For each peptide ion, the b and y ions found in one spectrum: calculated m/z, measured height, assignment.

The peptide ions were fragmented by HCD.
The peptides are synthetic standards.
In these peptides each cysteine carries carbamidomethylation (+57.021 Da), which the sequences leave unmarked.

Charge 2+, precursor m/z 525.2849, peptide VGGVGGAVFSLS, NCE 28
m=106.050;h=100 [y(1)]  m=157.097;h=20 [b(2)]  m=214.119;h=33 [b(3)]  m=219.134;h=84 [y(2)]  m=306.166;h=22 [y(3)]  m=313.187;h=27 [b(4)]
m=453.234;h=27 [y(4)]  m=498.267;h=80 [b(7)]  m=552.303;h=19 [y(5)]  m=597.336;h=95 [b(8)]  m=744.404;h=40 [b(9)]  m=831.436;h=55 [b(10)]

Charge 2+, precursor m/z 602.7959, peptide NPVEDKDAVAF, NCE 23
m=166.086;h=57 [y(1)]  m=212.103;h=17 [b(2)]  m=237.123;h=100 [y(2)]  m=311.171;h=29 [b(3)]  m=336.192;h=4 [y(3)]  m=435.204;h=9 [b(8) 2+]
m=440.214;h=12 [b(4)]  m=484.738;h=29 [b(9) 2+]  m=497.248;h=12 [y(9) 2+]  m=520.256;h=89 [b(10) 2+]  m=545.774;h=52 [y(10) 2+]  m=555.241;h=5 [b(5)]
m=650.351;h=3 [y(6)]  m=683.336;h=4 [b(6)]  m=765.378;h=16 [y(7)]  m=798.363;h=3 [b(7)]  m=869.400;h=24 [b(8)]  m=894.420;h=49 [y(8)]
m=968.468;h=91 [b(9)]  m=993.489;h=19 [y(9)]  m=1039.505;h=39 [b(10)]

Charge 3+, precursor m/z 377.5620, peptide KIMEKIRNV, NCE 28
m=118.086;h=12 [y(1)]  m=315.208;h=12 [y(5) 2+]  m=372.228;h=53 [b(6) 2+]  m=379.730;h=12 [y(6) 2+]  m=388.230;h=59 [y(3)]  m=445.250;h=82 [y(7) 2+]
m=501.314;h=100 [y(4)]  m=501.792;h=88 [y(8) 2+]  m=629.409;h=47 [y(5)]  m=758.452;h=65 [y(6)]  m=889.492;h=24 [y(7)]

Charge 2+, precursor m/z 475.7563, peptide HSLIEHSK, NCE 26
m=147.113;h=26 [y(1)]  m=225.098;h=67 [b(2)]  m=234.145;h=71 [y(2)]  m=338.182;h=10 [b(3)]  m=359.188;h=23 [b(6) 2+]  m=371.204;h=24 [y(3)]
m=402.704;h=38 [b(7) 2+]  m=407.227;h=1 [y(7) 2+]  m=451.266;h=11 [b(4)]  m=500.246;h=12 [y(4)]  m=580.309;h=37 [b(5)]  m=613.330;h=17 [y(5)]
m=717.368;h=20 [b(6)]  m=726.414;h=57 [y(6)]  m=804.400;h=12 [b(7)]  m=813.446;h=100 [y(7)]

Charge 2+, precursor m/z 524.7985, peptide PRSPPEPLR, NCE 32
m=175.119;h=100 [y(1)]  m=254.161;h=49 [b(2)]  m=332.674;h=5 [b(6) 2+]  m=341.193;h=21 [b(3)]  m=354.706;h=9 [y(6) 2+]  m=381.201;h=22 [b(7) 2+]
m=385.256;h=86 [y(3)]  m=437.743;h=3 [b(8) 2+]  m=476.272;h=9 [y(8) 2+]  m=535.299;h=3 [b(5)]  m=611.351;h=10 [y(5)]  m=664.341;h=94 [b(6)]
m=708.404;h=44 [y(6)]  m=761.394;h=4 [b(7)]  m=795.436;h=57 [y(7)]  m=874.478;h=31 [b(8)]

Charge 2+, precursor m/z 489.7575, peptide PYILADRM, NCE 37
m=150.058;h=5 [y(1)]  m=261.123;h=65 [b(2)]  m=306.159;h=35 [y(2)]  m=374.207;h=9 [b(3)]  m=421.186;h=5 [y(3)]  m=487.292;h=1 [b(4)]
m=492.223;h=30 [y(4)]  m=605.308;h=71 [y(5)]  m=718.392;h=100 [y(6)]  m=881.455;h=67 [y(7)]

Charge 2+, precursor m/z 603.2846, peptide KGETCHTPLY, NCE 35
m=182.081;h=48 [y(1)]  m=186.124;h=11 [b(2)]  m=295.165;h=44 [y(2)]  m=315.166;h=9 [b(3)]  m=357.155;h=39 [b(6) 2+]  m=392.218;h=100 [y(3)]
m=407.679;h=67 [b(7) 2+]  m=456.206;h=36 [b(8) 2+]  m=493.266;h=14 [y(4)]  m=512.748;h=41 [b(9) 2+]  m=576.245;h=14 [b(5)]  m=713.304;h=36 [b(6)]
m=814.351;h=70 [b(7)]  m=1024.488;h=5 [b(9)]